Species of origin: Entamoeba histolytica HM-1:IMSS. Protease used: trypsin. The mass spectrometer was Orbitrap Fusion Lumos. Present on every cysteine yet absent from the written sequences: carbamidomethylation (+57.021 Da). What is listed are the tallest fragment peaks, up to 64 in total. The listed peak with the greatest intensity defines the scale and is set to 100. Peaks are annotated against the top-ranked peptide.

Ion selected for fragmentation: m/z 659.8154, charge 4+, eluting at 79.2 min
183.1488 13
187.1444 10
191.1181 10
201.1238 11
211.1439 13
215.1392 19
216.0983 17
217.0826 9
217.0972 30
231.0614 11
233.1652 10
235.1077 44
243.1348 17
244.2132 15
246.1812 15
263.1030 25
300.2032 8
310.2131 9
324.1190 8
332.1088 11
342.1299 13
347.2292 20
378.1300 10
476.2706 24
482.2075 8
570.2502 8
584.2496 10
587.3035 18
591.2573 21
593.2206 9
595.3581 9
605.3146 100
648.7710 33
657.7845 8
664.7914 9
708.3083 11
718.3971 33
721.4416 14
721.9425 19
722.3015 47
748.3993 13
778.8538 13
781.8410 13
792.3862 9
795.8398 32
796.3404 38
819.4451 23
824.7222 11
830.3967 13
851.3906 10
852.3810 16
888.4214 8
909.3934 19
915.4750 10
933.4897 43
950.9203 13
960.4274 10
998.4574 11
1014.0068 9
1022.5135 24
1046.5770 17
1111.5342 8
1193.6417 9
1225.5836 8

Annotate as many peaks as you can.
* 246.1812 = y2
* 347.2292 = y3
* 476.2706 = y4
* 605.3146 = y5
* 718.3971 = y6
* 819.4451 = y7
* 933.4897 = y8
* 1046.5770 = y9
* 1193.6417 = y10
* 1022.5135 = y17++
* 830.3967 = y21+++
* 263.1030 = b2
* 378.1300 = b3
* 593.2206 = b5
* 657.7845 = b11++
* 722.3015 = b12++
* 795.8398 = b13++
* 852.3810 = b14++
* 587.3035 = y5-H2O
* 915.4750 = y8-H2O
* 1014.0068 = y17-NH3++
* 950.9203 = b16-H2O++
* 235.1077 = a2
* 187.1444 = internal-TI-CO
* 201.1238 = internal-TV
* 215.1392 = internal-TI
* 216.0983 = internal-TN
* 217.0826 = internal-DT
* 231.0614 = internal-DD
* 243.1348 = internal-IE
* 332.1088 = internal-DDT
* 796.3404 = b13++ 13C

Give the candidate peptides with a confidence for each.
FDDTNPEKETHEFINTIEETVK - 99%

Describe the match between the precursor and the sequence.
Expected m/z 659.8145; deviation +1.3 ppm.